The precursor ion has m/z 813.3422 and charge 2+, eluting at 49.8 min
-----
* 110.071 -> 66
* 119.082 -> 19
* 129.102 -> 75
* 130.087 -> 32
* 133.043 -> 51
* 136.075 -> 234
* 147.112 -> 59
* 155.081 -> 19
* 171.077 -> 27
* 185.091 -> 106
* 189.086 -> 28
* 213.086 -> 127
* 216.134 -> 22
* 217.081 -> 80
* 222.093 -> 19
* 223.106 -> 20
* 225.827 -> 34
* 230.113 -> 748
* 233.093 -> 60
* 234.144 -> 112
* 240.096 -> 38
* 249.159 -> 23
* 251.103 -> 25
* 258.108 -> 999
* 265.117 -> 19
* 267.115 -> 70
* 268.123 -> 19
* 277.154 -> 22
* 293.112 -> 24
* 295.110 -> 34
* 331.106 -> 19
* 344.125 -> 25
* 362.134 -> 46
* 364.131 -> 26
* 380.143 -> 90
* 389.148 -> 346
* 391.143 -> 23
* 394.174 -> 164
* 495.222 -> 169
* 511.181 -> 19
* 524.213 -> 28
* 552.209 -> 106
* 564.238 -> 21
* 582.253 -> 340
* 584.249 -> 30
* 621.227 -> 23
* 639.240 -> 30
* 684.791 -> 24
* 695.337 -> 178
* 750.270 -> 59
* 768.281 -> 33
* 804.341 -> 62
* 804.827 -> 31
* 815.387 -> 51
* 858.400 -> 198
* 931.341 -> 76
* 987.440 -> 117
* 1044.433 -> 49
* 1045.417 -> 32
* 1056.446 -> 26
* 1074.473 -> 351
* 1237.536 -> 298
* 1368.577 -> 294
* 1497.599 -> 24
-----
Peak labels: 129.102: y1-18; 130.087: y1-17; 133.043: C(cam) immonium; 136.075: Y immonium; 147.112: y1; 171.077: int ST-18; 189.086: int ST; 216.134: y2-18; 217.081: int SE; 223.106: int YS-28; 230.113: a2; 233.093: int YS-18; 234.144: y2; 240.096: b2-18; 249.159: int YL-28; 251.103: int YS; 258.108: b2; 265.117: int EY-28; 267.115: int MY-28; 277.154: int YL; 293.112: int EY; 295.110: int MY; 362.134: int YSE-18; 380.143: int YSE; 389.148: b3; 394.174: y3; 495.222: y4; 511.181: int EMYS; 524.213: a4; 552.209: b4; 564.238: y5-18; 582.253: y5; 621.227: b5-18; 639.240: b5; 684.791: y11^2; 695.337: y6; 750.270: b6-18; 768.281: b6; 804.341: parent-18^2; 804.827: parent-17^2; 858.400: y7; 931.341: b7; 987.440: y8; 1044.433: b8; 1074.473: y9; 1237.536: y10; 1368.577: y11
Top hit: [Carbamidomethyl]-AEMYSEYLSTC[Carbamidomethyl]SK
Probability: 0.60
Alternative assignments: AE[Carbamidomethyl]MYSEYLSTC[Carbamidomethyl]SK, probability 0.10
Positional isomers that this scan does not fully resolve.
Precursor neutral mass: 1624.670 Da

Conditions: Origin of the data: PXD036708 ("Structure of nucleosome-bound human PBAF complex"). Organism(s): Homo sapiens. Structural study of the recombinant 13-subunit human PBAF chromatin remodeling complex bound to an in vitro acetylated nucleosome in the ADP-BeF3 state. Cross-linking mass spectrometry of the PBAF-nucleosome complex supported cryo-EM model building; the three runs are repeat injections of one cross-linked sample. Sample conditions: strain: Expi293F; material: purified recombinant PBAF complex bound to acetylated nucleosome; treatment: DSS cross-linking with ADP-BeF3. Enzyme: trypsin. Mass spectrometer: Q Exactive. Fragmentation method: HCD.